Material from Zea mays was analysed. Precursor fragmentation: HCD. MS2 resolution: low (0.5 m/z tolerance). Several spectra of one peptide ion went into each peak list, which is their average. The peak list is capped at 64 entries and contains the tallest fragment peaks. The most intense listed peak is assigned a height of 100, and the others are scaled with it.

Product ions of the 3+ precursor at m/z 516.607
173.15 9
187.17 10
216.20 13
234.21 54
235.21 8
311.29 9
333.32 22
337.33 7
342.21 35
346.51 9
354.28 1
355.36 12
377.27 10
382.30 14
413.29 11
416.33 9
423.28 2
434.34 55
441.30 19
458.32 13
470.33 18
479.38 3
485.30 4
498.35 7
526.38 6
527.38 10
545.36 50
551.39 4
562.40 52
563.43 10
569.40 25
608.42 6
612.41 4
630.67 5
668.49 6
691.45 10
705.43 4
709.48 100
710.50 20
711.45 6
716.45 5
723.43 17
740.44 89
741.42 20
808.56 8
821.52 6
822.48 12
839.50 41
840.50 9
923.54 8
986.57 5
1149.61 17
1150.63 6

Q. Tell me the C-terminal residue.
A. Lysine (K)

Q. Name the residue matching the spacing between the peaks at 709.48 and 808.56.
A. The gap amounts to 99.08; the matching residue is valine (V) at residue mass 99.07.

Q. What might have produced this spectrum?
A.
  GNVKPEDVFQTVSK, firm

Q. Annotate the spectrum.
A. 216.20 y2-H2O, 234.21 y2, 333.32 y3, 355.36 y6²⁺, 382.30 b4-NH3, 416.33 y4-H2O, 434.34 y4, 479.38 b5-NH3, 545.36 y5-NH3, 562.40 y5, 563.43 y5 iso1, 691.45 y6-H2O, 709.48 y6, 710.50 y6 iso1, 723.43 b7-NH3, 740.44 b7, 741.42 b7 iso1, 808.56 y7, 821.52 b8-H2O, 822.48 b8-NH3, 839.50 b8, 840.50 b8 iso1, 923.54 y8, 986.57 b9, 1149.61 y10, 1150.63 y10 iso1